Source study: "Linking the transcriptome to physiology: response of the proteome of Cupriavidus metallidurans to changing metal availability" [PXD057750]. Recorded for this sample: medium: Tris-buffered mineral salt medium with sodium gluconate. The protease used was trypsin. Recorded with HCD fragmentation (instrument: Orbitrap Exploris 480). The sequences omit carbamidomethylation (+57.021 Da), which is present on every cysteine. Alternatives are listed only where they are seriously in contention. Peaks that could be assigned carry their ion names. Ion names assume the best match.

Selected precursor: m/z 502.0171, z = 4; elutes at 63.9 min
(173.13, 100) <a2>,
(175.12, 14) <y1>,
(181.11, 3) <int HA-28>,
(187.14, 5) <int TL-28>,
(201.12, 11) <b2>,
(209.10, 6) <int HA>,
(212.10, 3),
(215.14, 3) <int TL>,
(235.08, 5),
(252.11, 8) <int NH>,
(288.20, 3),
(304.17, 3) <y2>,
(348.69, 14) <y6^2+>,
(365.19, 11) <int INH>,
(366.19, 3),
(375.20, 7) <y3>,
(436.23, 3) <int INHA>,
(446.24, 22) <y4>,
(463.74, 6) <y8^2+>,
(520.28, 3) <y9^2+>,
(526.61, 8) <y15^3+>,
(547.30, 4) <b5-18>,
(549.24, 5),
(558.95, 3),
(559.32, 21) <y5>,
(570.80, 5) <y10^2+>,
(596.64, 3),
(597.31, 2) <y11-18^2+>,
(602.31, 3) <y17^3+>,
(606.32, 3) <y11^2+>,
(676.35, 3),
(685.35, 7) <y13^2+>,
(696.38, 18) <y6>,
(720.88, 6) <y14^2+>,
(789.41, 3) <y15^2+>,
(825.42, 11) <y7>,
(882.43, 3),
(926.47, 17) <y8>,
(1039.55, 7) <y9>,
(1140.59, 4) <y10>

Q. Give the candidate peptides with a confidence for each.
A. SLINHAGTATLTEHLAAER (0.99)

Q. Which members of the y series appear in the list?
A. y1, y2, y3, y4, y5, y6, y7, y8, y9, y10, y11, y13, y14, y15 and y17.

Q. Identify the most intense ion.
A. The identity of the m/z 173.13 peak is a2: the first 2 residues (SL), charge 1+, minus CO.

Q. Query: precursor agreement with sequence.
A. That is an error of +0.2 ppm, since the calculated m/z is 502.0170.